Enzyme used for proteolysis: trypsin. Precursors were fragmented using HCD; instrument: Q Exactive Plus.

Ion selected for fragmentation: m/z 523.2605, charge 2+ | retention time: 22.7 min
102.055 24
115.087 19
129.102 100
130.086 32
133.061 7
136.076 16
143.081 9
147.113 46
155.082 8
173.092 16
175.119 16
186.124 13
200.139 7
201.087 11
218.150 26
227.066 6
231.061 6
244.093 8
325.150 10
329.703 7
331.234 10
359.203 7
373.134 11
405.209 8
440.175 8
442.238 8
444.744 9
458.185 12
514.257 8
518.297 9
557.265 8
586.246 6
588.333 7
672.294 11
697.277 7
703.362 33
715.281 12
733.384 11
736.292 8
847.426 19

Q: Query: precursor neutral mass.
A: Neutral mass = 2 × (m/z − 1.00728) = 1044.506 Da.

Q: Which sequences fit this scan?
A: [Formyl]-EGKDQELAK [probable, 90%]

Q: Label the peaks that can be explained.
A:
mz,ion
147.11,y1
218.15,y2
331.23,y3
588.33,y5
703.36,y6
444.74,y8++
458.19,b4
586.25,b5
715.28,b6
129.10,y1-H2O
130.09,y1-NH3
200.14,y2-H2O
325.15,b3-H2O
440.18,b4-H2O
697.28,b6-H2O
514.26,precursor-H2O++
373.13,internal-DQE
102.06,immonium E

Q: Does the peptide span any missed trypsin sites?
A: 1 in total, after K3.

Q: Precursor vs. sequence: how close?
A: The calculated m/z is 523.2617, so the error is -2.2 ppm.

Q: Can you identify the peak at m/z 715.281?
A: The identity of the m/z 715.281 peak is b6: the first 6 residues (EGKDQE), charge 1+.